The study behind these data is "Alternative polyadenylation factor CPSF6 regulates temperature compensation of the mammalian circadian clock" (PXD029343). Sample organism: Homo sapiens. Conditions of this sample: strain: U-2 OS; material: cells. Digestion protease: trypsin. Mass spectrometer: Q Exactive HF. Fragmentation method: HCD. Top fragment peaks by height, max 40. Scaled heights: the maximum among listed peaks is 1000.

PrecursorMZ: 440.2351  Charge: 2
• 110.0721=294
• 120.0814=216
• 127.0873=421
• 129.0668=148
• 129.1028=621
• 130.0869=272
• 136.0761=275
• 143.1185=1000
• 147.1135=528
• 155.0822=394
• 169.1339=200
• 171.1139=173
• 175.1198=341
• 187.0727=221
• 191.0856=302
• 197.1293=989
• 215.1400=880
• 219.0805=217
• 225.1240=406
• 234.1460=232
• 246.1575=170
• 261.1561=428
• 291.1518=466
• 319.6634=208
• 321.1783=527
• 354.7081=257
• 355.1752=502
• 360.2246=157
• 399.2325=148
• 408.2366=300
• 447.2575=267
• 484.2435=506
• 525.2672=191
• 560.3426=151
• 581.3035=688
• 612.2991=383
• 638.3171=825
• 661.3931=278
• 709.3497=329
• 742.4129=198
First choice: M[Oxidation]ATLSVGGK (98%)
PTMs: oxidation on M1
Formula: C36H66N10O13S
Explained intensity: 26%
Protein: Large ribosomal subunit protein uL3m (MRPL3, P09001)
Residues: 142-150
Observed mass: 878.456 Da
Fragment annotation:
• 110.0721=294 <?>
• 120.0814=216 <?>
• 127.0873=421 <?>
• 129.0668=148 <?>
• 129.1028=621 <y1-H2O>
• 130.0869=272 <y1-NH3>
• 136.0761=275 <?>
• 143.1185=1000 <?>
• 147.1135=528 <y1>
• 155.0822=394 <b2-CH4SO>
• 169.1339=200 <?>
• 171.1139=173 <?>
• 175.1198=341 <?>
• 187.0727=221 <?>
• 191.0856=302 <a2>
• 197.1293=989 <?>
• 215.1400=880 <?>
• 219.0805=217 <b2>
• 225.1240=406 <?>
• 234.1460=232 <?>
• 246.1575=170 <?>
• 261.1561=428 <y3>
• 291.1518=466 <?>
• 319.6634=208 <?>
• 321.1783=527 <?>
• 354.7081=257 <?>
• 355.1752=502 <?>
• 360.2246=157 <y4>
• 399.2325=148 <?>
• 408.2366=300 <precursor-CH4SO²⁺>
• 447.2575=267 <y5>
• 484.2435=506 <?>
• 525.2672=191 <?>
• 560.3426=151 <y6>
• 581.3035=688 <?>
• 612.2991=383 <?>
• 638.3171=825 <?>
• 661.3931=278 <y7>
• 709.3497=329 <?>
• 742.4129=198 <?>